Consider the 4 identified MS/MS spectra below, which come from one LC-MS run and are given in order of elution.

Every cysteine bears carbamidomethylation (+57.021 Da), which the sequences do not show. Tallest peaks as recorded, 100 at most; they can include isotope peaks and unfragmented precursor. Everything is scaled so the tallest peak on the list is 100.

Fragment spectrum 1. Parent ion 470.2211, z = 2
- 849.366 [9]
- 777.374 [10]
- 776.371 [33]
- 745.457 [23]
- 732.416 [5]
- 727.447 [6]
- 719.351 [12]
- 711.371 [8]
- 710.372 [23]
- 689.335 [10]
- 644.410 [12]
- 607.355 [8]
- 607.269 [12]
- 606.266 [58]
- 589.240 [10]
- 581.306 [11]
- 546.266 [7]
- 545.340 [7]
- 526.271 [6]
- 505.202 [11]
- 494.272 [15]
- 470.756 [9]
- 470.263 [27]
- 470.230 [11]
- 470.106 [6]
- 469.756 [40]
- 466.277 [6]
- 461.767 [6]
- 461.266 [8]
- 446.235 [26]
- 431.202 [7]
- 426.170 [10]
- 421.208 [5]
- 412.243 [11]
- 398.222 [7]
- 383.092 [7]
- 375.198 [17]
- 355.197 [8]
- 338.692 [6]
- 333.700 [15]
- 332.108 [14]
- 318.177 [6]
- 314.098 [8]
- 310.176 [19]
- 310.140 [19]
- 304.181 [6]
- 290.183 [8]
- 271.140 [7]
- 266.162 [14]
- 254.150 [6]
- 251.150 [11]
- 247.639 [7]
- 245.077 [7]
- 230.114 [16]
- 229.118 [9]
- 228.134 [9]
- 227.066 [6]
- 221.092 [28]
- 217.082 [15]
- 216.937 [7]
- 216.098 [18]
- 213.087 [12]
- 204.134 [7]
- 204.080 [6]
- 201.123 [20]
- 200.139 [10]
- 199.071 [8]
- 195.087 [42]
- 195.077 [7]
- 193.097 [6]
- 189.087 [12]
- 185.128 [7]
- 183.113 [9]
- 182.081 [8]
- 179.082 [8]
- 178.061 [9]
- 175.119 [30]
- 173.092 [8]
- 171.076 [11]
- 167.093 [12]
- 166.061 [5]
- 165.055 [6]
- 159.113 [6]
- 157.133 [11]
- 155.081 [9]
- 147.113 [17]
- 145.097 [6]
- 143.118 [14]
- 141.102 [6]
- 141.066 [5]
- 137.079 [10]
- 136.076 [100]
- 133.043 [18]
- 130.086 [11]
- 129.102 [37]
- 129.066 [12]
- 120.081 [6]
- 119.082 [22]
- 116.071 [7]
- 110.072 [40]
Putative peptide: YGICAGNGK
Chance of being right: 0.99
Matched intensity: 31%; Cleavages seen: 8 of 8; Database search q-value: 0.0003
Ion assignments: {"129.102": "y1-H2O", "130.086": "y1-NH3", "133.043": "imm. C(cam)", "136.076": "imm. Y", "137.079": "imm. Y 13C", "147.113": "y1", "193.097": "a2", "204.134": "y2", "221.092": "b2", "318.177": "y3", "375.198": "y4", "446.235": "y5", "589.240": "y6-NH3", "606.266": "y6", "607.269": "y6 13C", "719.351": "y7", "776.371": "y8", "777.374": "y8 13C"}

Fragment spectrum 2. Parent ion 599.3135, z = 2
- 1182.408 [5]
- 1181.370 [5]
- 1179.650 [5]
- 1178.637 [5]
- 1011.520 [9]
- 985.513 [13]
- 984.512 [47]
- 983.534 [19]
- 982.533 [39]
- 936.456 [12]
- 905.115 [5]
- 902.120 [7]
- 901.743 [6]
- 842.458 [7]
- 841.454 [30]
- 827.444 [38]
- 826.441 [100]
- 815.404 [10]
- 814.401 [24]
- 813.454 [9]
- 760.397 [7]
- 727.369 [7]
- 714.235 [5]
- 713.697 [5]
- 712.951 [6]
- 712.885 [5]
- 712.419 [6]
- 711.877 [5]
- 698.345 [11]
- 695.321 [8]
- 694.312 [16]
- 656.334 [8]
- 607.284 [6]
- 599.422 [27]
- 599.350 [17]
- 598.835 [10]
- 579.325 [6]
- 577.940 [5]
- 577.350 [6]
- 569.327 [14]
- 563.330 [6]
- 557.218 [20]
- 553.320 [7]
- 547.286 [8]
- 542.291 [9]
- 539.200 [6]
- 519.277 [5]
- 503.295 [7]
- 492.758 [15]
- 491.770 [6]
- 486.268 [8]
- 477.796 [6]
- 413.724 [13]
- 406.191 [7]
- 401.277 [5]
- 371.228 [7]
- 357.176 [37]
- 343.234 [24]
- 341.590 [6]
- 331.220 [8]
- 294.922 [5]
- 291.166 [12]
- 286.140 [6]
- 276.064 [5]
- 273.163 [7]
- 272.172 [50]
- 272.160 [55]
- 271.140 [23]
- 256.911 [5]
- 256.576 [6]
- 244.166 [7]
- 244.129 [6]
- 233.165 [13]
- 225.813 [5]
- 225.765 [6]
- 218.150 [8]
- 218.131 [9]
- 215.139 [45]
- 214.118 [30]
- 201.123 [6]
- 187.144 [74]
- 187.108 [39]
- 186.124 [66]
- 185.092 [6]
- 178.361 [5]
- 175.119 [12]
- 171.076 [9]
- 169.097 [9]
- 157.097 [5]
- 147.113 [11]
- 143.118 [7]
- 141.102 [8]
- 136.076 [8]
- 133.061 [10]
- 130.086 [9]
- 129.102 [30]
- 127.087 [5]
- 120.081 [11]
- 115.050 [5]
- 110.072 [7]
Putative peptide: NVGISAHIDSGK
Chance of being right: 0.99
Matched intensity: 30%; Cleavages seen: 9 of 11; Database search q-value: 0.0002
Ion assignments: {"110.072": "imm. H", "129.102": "y1-H2O", "130.086": "y1-NH3", "147.113": "y1", "186.124": "a2", "187.108": "y2-NH3", "214.118": "b2", "271.140": "b3", "272.160": "int(ISA)", "273.163": "int(ISA) 13C", "291.166": "y3", "406.191": "y4", "492.758": "y10^2+", "519.277": "y5", "542.291": "b6", "656.334": "y6", "727.369": "y7", "814.401": "y8", "815.404": "y8 13C", "984.512": "y10", "985.513": "y10 13C"}

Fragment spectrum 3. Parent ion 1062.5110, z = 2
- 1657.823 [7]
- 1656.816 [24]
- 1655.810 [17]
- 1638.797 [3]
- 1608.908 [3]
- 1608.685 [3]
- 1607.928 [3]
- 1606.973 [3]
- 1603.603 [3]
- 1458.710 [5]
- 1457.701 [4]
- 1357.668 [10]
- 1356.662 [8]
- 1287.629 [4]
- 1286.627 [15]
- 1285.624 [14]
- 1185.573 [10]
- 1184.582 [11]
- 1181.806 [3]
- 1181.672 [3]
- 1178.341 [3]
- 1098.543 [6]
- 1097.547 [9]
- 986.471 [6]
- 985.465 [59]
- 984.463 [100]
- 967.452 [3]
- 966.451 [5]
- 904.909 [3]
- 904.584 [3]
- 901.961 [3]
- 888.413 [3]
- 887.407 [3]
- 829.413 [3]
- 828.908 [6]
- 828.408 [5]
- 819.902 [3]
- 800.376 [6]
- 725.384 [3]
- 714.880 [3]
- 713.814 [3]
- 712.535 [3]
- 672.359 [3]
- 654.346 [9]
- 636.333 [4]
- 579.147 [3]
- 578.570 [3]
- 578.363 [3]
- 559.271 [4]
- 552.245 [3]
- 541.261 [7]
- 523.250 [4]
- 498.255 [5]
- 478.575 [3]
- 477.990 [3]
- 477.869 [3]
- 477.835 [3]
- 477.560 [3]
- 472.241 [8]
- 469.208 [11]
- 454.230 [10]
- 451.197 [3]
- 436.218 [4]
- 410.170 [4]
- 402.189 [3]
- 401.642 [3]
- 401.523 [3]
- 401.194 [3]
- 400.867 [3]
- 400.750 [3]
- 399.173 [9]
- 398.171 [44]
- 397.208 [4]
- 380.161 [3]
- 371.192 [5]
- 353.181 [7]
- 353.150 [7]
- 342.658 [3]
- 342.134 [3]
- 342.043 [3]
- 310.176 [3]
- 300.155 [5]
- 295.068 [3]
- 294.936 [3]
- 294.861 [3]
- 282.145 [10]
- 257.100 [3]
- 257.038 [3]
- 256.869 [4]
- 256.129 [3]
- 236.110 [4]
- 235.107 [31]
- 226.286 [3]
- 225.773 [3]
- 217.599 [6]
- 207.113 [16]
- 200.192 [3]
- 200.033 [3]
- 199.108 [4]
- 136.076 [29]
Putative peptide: SFYAPTTATSIPSSSQTSYK
Chance of being right: 0.99
Matched intensity: 73%; Cleavages seen: 14 of 19; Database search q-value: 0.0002
Ion assignments: {"136.076": "imm. Y", "199.108": "int(PT)", "207.113": "a2", "235.107": "b2", "236.110": "b2 13C", "282.145": "int(PTT-H2O)", "300.155": "int(PTT)", "310.176": "y2", "371.192": "int(APTT)", "380.161": "b3-H2O", "397.208": "y3", "398.171": "b3", "399.173": "b3 13C", "451.197": "b4-H2O", "469.208": "b4", "472.241": "int(PTTAT)", "498.255": "y4", "559.271": "int(PTTATS)", "800.376": "y7", "819.902": "y16-NH3^2+", "828.408": "y16^2+", "828.908": "y16^2+ 13C", "829.413": "y16^2+ 13C2", "887.407": "y8", "888.413": "y8 13C", "966.451": "y9-H2O", "967.452": "y9-H2O 13C", "984.463": "y9", "985.465": "y9 13C", "986.471": "y9 13C2", "1097.547": "y10", "1098.543": "y10 13C", "1184.582": "y11", "1285.624": "y12", "1286.627": "y12 13C", "1287.629": "y12 13C2", "1356.662": "y13", "1357.668": "y13 13C", "1457.701": "y14", "1458.710": "y14 13C", "1638.797": "y16-NH3", "1655.810": "y16", "1656.816": "y16 13C", "1657.823": "y16 13C2"}

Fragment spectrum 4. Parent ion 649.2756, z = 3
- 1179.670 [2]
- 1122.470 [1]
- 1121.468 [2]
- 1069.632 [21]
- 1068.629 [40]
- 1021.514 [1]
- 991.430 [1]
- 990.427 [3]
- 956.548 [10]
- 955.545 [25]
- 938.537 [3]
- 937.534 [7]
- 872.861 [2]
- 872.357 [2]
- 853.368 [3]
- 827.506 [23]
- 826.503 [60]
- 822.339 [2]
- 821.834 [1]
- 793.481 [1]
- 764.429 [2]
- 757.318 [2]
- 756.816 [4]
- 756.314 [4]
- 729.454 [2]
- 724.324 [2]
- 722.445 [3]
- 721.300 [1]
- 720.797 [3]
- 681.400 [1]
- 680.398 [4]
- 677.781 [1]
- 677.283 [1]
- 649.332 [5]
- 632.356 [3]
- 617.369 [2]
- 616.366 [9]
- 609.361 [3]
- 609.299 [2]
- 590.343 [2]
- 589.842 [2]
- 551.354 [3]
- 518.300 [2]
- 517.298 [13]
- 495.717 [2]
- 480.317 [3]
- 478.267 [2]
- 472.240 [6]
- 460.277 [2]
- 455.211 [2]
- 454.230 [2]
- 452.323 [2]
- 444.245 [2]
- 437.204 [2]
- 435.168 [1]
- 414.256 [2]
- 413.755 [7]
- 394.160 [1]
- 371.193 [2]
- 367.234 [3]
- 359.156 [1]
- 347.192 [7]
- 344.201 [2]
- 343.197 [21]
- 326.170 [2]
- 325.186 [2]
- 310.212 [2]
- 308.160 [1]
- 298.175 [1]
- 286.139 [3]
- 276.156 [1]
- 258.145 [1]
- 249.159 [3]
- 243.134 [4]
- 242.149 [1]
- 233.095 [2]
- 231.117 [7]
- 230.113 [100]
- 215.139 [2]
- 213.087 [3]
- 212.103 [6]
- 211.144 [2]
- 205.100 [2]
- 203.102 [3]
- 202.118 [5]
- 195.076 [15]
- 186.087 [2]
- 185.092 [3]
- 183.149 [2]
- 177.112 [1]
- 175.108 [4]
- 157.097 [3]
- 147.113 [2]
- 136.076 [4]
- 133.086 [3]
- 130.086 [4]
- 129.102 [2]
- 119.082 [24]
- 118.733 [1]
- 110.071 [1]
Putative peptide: TTTMASTMMHEDEAFSR
Chance of being right: 0.90
Matched intensity: 9%; Cleavages seen: 10 of 16; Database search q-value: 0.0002
Ion assignments: {"110.071": "imm. H", "175.108": "a2", "185.092": "b2-H2O", "203.102": "b2", "276.156": "a3", "286.139": "b3-H2O", "495.717": "y8^2+", "609.299": "y5", "677.283": "y11^2+", "677.781": "y11^2+ 13C", "720.797": "y12^2+", "721.300": "y12^2+ 13C", "724.324": "y6", "756.314": "y13^2+", "756.816": "y13^2+ 13C", "757.318": "y13^2+ 13C2", "821.834": "y14^2+", "822.339": "y14^2+ 13C", "853.368": "y7", "872.357": "y15^2+", "872.861": "y15^2+ 13C", "990.427": "y8", "991.430": "y8 13C", "1121.468": "y9", "1122.470": "y9 13C"}
Probably co-isolated: TQIEPIVGIAEK, 2+, precursor 649.37. Ions: y1 147.113, b2 230.113, b3 343.197, y3 347.192, y4 460.277, b4 472.240, y5 517.298, y6 616.366, y7 729.454, y8 826.503, y9 955.545, y10 1068.629

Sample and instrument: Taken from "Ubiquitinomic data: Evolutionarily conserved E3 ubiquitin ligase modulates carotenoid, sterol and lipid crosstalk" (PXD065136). The sample comes from Phaffia rhodozyma. Experimental condition: strain: CBS 6938; material: cells; time: 12 h culture; extract: K-ε-GG ubiquitin remnant peptide enrichment. Cleavage enzyme: trypsin. For these measurements the instrument was Q Exactive HF-X and fragmentation was done by HCD.